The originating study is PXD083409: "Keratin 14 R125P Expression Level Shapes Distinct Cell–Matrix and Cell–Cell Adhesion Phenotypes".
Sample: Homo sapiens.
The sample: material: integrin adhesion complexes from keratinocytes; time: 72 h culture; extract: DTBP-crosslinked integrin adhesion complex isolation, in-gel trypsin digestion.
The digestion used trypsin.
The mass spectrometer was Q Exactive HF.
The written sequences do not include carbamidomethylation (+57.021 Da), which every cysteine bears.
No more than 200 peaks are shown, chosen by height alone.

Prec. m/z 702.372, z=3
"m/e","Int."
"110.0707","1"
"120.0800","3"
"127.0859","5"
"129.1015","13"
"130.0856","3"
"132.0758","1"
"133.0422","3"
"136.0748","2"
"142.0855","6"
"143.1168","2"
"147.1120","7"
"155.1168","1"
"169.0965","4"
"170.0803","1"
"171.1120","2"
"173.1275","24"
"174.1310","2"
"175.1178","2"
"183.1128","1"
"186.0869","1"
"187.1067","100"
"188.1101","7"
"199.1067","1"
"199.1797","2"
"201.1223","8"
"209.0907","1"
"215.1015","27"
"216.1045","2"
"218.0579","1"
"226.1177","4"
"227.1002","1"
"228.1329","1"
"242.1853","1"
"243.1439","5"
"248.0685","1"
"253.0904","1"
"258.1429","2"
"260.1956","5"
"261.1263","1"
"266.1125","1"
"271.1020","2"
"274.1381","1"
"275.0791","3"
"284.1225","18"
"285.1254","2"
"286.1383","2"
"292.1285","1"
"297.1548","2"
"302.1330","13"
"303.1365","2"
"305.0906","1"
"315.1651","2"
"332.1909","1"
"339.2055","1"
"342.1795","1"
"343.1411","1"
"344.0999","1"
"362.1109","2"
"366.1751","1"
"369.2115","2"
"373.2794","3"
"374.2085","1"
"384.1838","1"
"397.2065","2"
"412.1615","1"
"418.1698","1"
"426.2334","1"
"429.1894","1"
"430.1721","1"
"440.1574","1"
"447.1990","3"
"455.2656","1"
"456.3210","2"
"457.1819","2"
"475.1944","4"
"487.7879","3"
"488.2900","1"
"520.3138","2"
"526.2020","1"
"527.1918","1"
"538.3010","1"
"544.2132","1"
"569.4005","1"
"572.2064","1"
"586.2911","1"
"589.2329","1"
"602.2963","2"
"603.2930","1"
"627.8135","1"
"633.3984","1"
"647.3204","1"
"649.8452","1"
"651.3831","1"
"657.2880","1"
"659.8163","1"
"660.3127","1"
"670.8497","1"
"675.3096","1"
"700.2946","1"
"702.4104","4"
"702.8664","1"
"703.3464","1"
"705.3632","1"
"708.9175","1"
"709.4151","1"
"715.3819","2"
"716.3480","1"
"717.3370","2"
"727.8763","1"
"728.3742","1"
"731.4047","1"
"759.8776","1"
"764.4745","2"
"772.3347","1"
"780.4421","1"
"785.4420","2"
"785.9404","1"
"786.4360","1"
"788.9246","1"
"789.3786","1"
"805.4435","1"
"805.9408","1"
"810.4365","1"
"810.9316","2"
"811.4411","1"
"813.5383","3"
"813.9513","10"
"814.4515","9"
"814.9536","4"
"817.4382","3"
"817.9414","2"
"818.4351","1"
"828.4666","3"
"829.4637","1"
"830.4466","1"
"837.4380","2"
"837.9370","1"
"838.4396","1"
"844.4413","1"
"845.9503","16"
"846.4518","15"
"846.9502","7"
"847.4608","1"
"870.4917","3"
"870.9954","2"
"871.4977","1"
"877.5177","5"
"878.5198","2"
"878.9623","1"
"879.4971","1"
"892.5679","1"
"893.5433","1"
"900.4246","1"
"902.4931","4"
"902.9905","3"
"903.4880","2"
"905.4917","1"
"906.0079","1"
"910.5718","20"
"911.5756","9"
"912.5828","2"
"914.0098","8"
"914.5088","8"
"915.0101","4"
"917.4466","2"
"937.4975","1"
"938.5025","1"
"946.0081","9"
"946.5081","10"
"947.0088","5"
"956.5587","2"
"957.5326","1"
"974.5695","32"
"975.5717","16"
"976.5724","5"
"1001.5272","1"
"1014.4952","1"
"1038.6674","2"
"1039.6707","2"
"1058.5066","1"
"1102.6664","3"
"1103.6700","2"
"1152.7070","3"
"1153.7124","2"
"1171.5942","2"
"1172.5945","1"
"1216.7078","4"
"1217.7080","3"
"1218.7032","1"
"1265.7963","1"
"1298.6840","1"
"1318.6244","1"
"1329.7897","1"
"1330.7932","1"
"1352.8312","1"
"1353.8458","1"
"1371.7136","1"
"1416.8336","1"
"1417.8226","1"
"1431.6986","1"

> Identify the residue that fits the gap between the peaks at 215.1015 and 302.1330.
Gap 87.0315: serine (S), residue mass 87.0320.

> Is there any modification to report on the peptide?
Yes, record oxidation on M16.

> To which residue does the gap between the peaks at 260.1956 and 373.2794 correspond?
The gap amounts to 113.0838; the matching residue is leucine or isoleucine (L/I) at residue mass 113.0841.

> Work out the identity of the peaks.
147.1120 (y1 +K), 260.1956 (y2 +L), 373.2794 (y3 +L), 520.3138 (y4 +M[+15.9949]), 633.3984 (y5 +L), 877.5177 (y7 +PF), 974.5695 (y8 +P), 487.7879 (y8^2), 1102.6664 (y9 +K), 1216.7078 (y10 +N), 1329.7897 (y11 +L), 1416.8336 (y12 +S), 708.9175 (y12^2), 788.9246 (y13^2 +C), 817.4382 (y14^2 +G), 845.9503 (y15^2 +G), 902.4931 (y16^2 +L), 946.0081 (y17^2 +S), 215.1015 (b2 +DV), 302.1330 (b3 +S), 129.1015 (y1-H2O), 130.0856 (y1-NH3), 242.1853 (y2-H2O), 569.4005 (y5-CH4SO), 910.5718 (y8-CH4SO), 1038.6674 (y9-CH4SO), 1152.7070 (y10-CH4SO), 1265.7963 (y11-CH4SO), 1352.8312 (y12-CH4SO), 785.4420 (y14-CH4SO^2), 813.9513 (y15-CH4SO^2), 837.4380 (y15-NH3^2), 870.4917 (y16-CH4SO^2), 914.0098 (y17-CH4SO^2), 937.4975 (y17-NH3^2), 284.1225 (b3-H2O), 397.2065 (b4-H2O), 187.1067 (a2), 274.1381 (a3), 143.1168 (int(LG-CO)), 171.1120 (int(LG)), 173.1275 (int(SL-CO)), 183.1128 (int(SL-H2O)), 201.1223 (int(SL)), 218.0579 (int(GC)), 228.1329 (int(LN)), 243.1439 (int(NK)), 248.0685 (int(CS)), 258.1429 (int(SLG)), 261.1263 (int(LM[+15.9949])), 275.0791 (int(GGC)), 297.1548 (int(SLN-H2O)), 305.0906 (int(GCS)), 315.1651 (int(SLN)), 342.1795 (int(PPF)), 362.1109 (int(GGCS)), 374.2085 (int(LM[+15.9949]L)), 455.2656 (int(PPFL)), 475.1944 (int(CSLN)), 602.2963 (int(PPFLM[+15.9949])), 715.3819 (int(PPFLM[+15.9949]L)), 120.0800 (immonium F), 133.0422 (immonium C(cam)), 174.1310 (int(SL-CO) M+1), 188.1101 (a2 M+1), 216.1045 (b2 M+1), 285.1254 (b3-H2O M+1), 303.1365 (b3 M+1), 488.2900 (y8^2 M+1), 709.4151 (y12^2 M+1), 785.9404 (y14-CH4SO^2 M+1), 786.4360 (y14-CH4SO^2 M+2), 814.4515 (y15-CH4SO^2 M+1), 814.9536 (y15-CH4SO^2 M+2), 817.9414 (y14^2 M+1), 837.9370 (y15-NH3^2 M+1), 838.4396 (y15-NH3^2 M+2), 846.4518 (y15^2 M+1), 846.9502 (y15^2 M+2), 870.9954 (y16-CH4SO^2 M+1), 871.4977 (y16-CH4SO^2 M+2), 878.5198 (y7 M+1), 902.9905 (y16^2 M+1), 903.4880 (y16^2 M+2), 911.5756 (y8-CH4SO M+1), 912.5828 (y8-CH4SO M+2), 914.5088 (y17-CH4SO^2 M+1), 915.0101 (y17-CH4SO^2 M+2), 946.5081 (y17^2 M+1), 947.0088 (y17^2 M+2), 975.5717 (y8 M+1), 976.5724 (y8 M+2), 1039.6707 (y9-CH4SO M+1), 1103.6700 (y9 M+1), 1153.7124 (y10-CH4SO M+1), 1217.7080 (y10 M+1), 1218.7032 (y10 M+2), 1330.7932 (y11 M+1), 1353.8458 (y12-CH4SO M+1)

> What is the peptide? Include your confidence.
DVSLGGCSLNKPPFLM[+15.9949]LLK
P(correct): 90%

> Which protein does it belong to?
Laminin subunit alpha-3 (LAMA3, Q16787), residues 2921 to 2939.